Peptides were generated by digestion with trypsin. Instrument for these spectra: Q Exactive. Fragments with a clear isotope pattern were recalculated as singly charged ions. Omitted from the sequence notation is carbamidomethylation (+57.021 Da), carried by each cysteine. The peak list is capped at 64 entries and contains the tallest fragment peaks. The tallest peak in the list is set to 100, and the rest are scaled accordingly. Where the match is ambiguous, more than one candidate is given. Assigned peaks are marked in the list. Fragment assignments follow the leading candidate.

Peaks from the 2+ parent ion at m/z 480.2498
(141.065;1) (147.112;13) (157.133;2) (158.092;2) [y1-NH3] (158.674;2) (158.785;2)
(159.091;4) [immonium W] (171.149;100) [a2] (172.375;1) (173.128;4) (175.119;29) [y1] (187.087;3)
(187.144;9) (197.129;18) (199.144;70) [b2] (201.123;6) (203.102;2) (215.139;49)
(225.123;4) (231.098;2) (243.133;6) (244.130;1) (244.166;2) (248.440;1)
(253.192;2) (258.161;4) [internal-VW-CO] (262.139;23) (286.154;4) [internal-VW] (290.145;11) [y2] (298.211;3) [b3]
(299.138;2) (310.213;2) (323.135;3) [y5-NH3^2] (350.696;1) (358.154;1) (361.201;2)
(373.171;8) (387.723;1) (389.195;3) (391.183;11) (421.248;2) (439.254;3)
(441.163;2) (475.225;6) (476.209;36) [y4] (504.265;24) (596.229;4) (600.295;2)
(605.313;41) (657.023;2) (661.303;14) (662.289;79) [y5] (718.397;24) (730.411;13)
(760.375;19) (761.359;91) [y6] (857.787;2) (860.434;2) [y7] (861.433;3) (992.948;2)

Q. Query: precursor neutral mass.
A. From (m/z − 1.00728) × 2 we get 958.485 Da.

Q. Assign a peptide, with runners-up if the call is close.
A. VVVWGQ(+0.98)DR
Probability: 98%
Lower-ranked matches: -

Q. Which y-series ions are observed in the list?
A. y1, y2, y4, y5, y6 and y7.

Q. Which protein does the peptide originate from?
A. Methylcrotonoyl-CoA carboxylase subunit alpha, mitochondrial (mccc-1, O45430), residues 405 to 412.

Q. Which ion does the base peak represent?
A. The peak at m/z 171.149 is a2: the first 2 residues (VV), charge 1+, minus CO.